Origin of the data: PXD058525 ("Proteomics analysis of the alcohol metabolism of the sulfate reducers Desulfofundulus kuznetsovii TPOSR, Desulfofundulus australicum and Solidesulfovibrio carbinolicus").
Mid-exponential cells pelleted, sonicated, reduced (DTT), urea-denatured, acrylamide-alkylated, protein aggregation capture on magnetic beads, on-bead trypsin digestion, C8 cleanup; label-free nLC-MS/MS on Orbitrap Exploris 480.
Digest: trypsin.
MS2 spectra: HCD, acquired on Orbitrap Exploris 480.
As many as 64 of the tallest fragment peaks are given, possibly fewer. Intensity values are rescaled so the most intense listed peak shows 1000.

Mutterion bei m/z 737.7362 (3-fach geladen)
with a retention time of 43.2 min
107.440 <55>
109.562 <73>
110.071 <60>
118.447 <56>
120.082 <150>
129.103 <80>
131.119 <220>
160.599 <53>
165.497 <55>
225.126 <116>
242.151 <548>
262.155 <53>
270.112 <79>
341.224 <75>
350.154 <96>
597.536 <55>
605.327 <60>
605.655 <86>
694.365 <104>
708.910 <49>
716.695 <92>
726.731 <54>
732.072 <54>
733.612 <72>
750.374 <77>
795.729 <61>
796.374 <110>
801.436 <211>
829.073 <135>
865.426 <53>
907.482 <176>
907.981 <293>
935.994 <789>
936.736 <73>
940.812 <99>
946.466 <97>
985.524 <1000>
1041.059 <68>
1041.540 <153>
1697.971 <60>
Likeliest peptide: LQVGPDWSAERLLLEIESR
Estimated probability: 90%
Error: +7.8 ppm; Bonds covered: 5 of 18; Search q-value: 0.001; Protein match: Polysaccharide deacetylase (C3Y92_16265, A0A4P6HNA0); Location: 280-298; Precursor neutral mass: 2210.187 Da; Stretches of unproven order: L1-Q2, P5-D6, W7-E17, S18-R19
Labelled peaks: 262.155 -> y2+, 801.436 -> y13++, 907.482 -> y15++, 935.994 -> y16++, 985.524 -> y17++, 242.151 -> b2+, 341.224 -> b3+, 1041.059 -> y18-NH3++, 225.126 -> b2-NH3+, 865.426 -> b8-H2O+, 732.072 -> prec-NH3+++, 270.112 -> internal-GPD, 907.981 -> y15++ iso1